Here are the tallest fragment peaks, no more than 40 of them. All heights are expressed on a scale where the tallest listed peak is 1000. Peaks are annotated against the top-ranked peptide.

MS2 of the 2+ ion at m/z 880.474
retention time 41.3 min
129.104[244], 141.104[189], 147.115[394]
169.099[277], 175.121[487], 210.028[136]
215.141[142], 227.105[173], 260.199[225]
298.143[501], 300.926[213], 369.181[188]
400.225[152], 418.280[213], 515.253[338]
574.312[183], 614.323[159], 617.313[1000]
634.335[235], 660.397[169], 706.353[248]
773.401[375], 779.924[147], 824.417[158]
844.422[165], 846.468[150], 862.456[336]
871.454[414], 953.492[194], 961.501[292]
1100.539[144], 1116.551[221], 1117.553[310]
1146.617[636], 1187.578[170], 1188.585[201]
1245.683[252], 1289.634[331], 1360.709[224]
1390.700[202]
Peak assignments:
147.12	y(1) +K
260.20	y(2) +I
660.40	y(6)
846.47	y(8) +AD
961.50	y(9) +D
1146.62	y(11) +GK
1245.68	y(12) +V
1360.71	y(13) +D
773.40	y(15)++ +NA
215.14	b(2) +LT
400.23	b(4) +NA
515.25	b(5) +D
614.32	b(6) +V
1100.54	b(11)
129.10	y(1)-H2O
706.35	b(14)-H2O++
871.45	parent-H2O++
Proposed sequence: LTNADVGKDADLESAIK
Certainty: 90%
Mods: none; Molecular formula: C74H126N20O29; Monoisotopic mass: 1758.9000 Da; Bond coverage: 9 of 16; Neutral mass: 1758.933 Da

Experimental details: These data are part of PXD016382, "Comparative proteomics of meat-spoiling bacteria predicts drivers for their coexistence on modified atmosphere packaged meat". Digestion was done with trypsin. Note that the data were acquired on Q Exactive HF-X with HCD fragmentation.